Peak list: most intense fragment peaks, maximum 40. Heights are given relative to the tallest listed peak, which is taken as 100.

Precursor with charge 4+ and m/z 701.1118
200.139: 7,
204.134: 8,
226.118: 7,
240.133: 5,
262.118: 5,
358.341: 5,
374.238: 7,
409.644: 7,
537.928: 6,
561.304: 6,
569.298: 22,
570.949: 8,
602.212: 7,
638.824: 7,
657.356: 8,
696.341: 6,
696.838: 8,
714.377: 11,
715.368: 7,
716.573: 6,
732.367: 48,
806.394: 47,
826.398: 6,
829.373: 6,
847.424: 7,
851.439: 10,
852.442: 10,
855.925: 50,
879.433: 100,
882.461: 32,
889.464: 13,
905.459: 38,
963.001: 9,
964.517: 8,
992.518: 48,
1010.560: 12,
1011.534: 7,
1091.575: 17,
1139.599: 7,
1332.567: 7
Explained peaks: 204.13 (y2) | 374.24 (y4) | 657.36 (y7) | 714.38 (y8) | 882.46 (y10) | 1010.56 (y11) | 1139.60 (y12) | 638.82 (y13^2+) | 696.34 (y14^2+) | 806.39 (y16^2+) | 537.93 (y16^3+) | 855.93 (y17^2+) | 570.95 (y17^3+) | 905.46 (y18^2+) | 569.30 (b5) | 732.37 (b6) | 879.43 (b7) | 992.52 (b8) | 1091.58 (b9) | 561.30 (y12-18^2+) | 847.42 (y17-17^2+) | 851.44 (a7) | 964.52 (a8) | 226.12 (int. PAG) | 696.84 (y14^2+ isotope) | 852.44 (a7 isotope)
Top hit: [+42.0106]-ARLADYFIVVGYDHEKPAGPGEGLGK
Conf.: confident, 99%
Close rivals: none in contention
PTMs: acetylation on the N-terminus
Elemental formula: C128H193N33O38
Theoretical neutral mass: 2800.4184 Da
Mass error: -0.1 ppm
Matched intensity: 84%
Bonds covered: 15 of 25
Protein match: Myotubularin-related protein 13 (Sbf2, E9PXF8)
Residues: 2-27
Neutral mass: 2800.418 Da
Order not fixed by the main ion series: A1-D5, G11-Y12, P17-A18, P20-E22, G23-L24, G25-K26

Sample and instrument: The sample derives from Mus musculus. Conditions of this sample: strain: NRAS-mutated mouse melanoma cells; material: cultured melanoma cells; medium: HAM F-12 with 10% fetal bovine serum; extract: anti-ARAF immunoprecipitation, on-bead tryptic digest. The protein sample was treated with trypsin for digestion. Measured on Q Exactive HF-X (HCD).